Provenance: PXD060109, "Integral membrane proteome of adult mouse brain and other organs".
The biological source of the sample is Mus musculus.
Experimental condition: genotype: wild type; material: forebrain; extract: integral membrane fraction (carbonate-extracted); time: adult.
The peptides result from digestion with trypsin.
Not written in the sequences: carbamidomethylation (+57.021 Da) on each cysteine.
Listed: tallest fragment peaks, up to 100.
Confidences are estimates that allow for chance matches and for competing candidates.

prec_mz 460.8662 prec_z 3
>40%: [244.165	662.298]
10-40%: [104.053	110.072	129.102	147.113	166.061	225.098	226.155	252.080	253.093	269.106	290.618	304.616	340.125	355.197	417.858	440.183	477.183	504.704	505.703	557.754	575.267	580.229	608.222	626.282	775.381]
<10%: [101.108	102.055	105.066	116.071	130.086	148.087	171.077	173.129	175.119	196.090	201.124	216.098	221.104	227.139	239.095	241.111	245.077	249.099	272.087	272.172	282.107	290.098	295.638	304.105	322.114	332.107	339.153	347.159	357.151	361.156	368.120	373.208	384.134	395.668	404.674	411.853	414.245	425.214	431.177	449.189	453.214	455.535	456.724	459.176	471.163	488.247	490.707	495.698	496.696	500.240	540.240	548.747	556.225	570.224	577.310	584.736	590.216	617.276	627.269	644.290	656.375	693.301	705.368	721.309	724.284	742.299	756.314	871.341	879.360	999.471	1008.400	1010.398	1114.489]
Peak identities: none
Best hit: unassigned
Neutral mass: 1379.577 Da